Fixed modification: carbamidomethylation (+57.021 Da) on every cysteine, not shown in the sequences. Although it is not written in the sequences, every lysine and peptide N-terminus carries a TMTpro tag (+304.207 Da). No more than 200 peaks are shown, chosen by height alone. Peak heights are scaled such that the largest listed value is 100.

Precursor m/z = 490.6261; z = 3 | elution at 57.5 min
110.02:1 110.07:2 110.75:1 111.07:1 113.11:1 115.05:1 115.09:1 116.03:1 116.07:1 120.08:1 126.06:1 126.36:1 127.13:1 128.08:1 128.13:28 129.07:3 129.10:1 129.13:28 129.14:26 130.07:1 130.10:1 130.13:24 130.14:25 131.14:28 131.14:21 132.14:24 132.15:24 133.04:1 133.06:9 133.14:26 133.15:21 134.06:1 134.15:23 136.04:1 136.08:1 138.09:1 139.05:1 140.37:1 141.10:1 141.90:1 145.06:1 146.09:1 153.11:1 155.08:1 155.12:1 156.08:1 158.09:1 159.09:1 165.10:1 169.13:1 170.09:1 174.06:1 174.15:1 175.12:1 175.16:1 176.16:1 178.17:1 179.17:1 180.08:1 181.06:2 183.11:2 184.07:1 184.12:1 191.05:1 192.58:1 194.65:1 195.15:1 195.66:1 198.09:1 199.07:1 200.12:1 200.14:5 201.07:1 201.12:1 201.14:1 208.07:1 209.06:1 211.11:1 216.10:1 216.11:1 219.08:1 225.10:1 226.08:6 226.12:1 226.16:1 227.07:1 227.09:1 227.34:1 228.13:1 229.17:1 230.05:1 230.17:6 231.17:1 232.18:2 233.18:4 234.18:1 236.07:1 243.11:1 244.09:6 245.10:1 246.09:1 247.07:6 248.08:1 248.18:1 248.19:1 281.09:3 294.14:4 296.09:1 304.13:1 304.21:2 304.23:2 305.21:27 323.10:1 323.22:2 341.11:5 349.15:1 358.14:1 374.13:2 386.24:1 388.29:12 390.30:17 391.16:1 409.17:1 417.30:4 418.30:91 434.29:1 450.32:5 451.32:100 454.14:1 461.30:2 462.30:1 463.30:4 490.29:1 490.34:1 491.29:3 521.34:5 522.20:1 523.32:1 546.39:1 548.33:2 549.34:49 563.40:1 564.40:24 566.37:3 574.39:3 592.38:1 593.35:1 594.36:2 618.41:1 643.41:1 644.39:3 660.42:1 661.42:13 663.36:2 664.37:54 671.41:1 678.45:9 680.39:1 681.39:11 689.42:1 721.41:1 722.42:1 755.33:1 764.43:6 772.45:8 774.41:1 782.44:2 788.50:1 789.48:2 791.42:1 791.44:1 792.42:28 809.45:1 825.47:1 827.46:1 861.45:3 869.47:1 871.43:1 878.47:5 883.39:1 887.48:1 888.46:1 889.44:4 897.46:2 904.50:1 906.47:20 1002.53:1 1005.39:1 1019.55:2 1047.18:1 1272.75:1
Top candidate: LMDQNLK
Confidence: very high, 99%
Chemical formula: C52[13C]14H114N12[15N]4O18S
Precursor error: -0.3 ppm
Matched intensity: 81%
Bond coverage: 6 of 6
Source protein: Tropomyosin alpha-3 chain (Tpm3, Q63610)
Protein positions: 163-169
Protein's organism: Rattus norvegicus
Measured neutral mass: 1468.856 Da
Residues the ladder does not order: none
Peak identities:
451.32	y_1
226.16	y_1²⁺
564.40	y_2
678.45	y_3
418.30	b_1
549.34	b_2
664.37	b_3
792.42	b_4
906.47	b_5
1019.55	b_6
434.29	y_1-NH3
546.39	y_2-H2O
661.42	y_3-NH3
788.50	y_4-H2O
789.48	y_4-NH3
904.50	y_5-NH3
774.41	b_4-H2O
888.46	b_5-H2O
889.44	b_5-NH3
1002.53	b_6-NH3
390.30	a_1
521.34	a_2
764.43	a_4
878.47	a_5
200.14	int NL-CO
216.10	int DQ-CO
219.08	int MD-CO
228.13	int NL
243.11	int QN
244.09	int DQ
247.07	int MD
358.14	int DQN
305.21	cleaved tag
127.13	reporter
128.13	reporter
129.13	reporter
129.14	reporter
130.13	reporter
130.14	reporter
131.14	reporter
131.14	reporter
132.14	reporter
132.15	reporter
133.14	reporter
133.15	reporter
134.15	reporter
201.14	int NL-CO M+1
245.10	int DQ M+1
248.08	int MD M+1

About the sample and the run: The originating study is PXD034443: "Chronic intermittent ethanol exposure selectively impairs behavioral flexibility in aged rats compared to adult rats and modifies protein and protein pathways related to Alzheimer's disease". The sample material stems from Rattus norvegicus. The sample: material: hippocampus; time: aged (70 weeks old at start); tmt mix: ethanol gavage and water gavage rats; fraction: 9. Digested with trypsin. The instrument used was Q Exactive HF.